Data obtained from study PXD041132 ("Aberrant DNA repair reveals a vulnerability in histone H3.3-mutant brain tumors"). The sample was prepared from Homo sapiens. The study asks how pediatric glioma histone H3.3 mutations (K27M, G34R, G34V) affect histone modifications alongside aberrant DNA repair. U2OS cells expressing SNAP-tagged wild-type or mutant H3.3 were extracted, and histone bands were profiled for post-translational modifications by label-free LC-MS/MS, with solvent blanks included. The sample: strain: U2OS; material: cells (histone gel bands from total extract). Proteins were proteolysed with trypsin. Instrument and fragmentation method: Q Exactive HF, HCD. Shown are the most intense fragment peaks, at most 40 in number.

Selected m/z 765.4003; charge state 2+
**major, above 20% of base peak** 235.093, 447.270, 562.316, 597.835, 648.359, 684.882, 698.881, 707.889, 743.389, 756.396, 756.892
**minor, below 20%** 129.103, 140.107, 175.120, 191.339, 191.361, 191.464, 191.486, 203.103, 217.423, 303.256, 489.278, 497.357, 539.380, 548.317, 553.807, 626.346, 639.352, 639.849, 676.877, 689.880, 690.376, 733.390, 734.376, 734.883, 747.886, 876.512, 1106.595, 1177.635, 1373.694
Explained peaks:
235.093	y_2 +TD
1373.694	y_13
539.380	b_4
447.270	b_8^2
562.316	b_10^2 +TE
597.835	b_11^2 +A
648.359	b_12^2 +T
698.881	b_13^2 +T
876.512	b_8-NH3
489.278	b_9-NH3^2
1106.595	b_10-NH3
553.807	b_10-NH3^2
1177.635	b_11-NH3
639.352	b_12-H2O^2
639.849	b_12-NH3^2
689.880	b_13-H2O^2
756.396	p-H2O^2
756.892	p-NH3^2
203.103	int TT
690.376	b_13-H2O^2 M+1
Proposed peptides:
1) RLIRGPAETEATTD [very strong]
Modifications: none; Calculated monoisotopic mass: 1528.7845 Da; Precursor error: +1.0 ppm; Explained intensity: 61%; Protein match: Twinfilin-1 (TWF1, Q12792); Precursor neutral mass: 1528.786 Da; Order taken from the database: L2-R4, G5-E8, T9-E10